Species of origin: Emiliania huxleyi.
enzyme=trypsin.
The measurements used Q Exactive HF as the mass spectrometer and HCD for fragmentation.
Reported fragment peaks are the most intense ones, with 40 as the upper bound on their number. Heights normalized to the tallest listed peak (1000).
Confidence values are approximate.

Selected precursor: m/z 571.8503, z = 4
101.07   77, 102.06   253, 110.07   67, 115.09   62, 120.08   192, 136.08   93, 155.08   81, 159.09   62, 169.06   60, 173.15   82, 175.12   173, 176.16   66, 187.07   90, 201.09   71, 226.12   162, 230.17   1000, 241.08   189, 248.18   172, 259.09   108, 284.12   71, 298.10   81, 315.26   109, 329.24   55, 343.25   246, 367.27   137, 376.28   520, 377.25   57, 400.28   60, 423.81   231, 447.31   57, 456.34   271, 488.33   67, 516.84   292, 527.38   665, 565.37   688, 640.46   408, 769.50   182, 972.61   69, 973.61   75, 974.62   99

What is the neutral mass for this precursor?
2283.372 Da. Working: subtract the proton mass 1.00728 from the m/z, then multiply by 4.

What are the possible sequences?
(+229.16)-ILAIEEGAEPGEIK(+229.16)K(+229.16) [near certain, 99%]

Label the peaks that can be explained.
230.17 intact tag, 565.37 y6(2+), 527.38 b3, 376.28 y1, 640.46 b4, 516.84 y5(2+), 456.34 b2, 102.06 imm(E), 343.25 b1, 423.81 y3(2+), 241.08 internal EE-H2O, 769.50 b5, 367.27 y2(2+), 315.26 a1, 259.09 internal EE, 187.07 internal EG, 155.08 internal PG, 284.12 internal EPG, 201.09 internal AE, 488.33 y4(2+), 169.06 internal EG-H2O, 377.25 y6(3+)

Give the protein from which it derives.
J domain-containing protein (EHUX00137_LOCUS19881, A0A7S3WEL3), residues 122 to 136; the same sequence is also encoded elsewhere (other genes: 1).

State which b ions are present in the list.
b1, b2, b3, b4 and b5.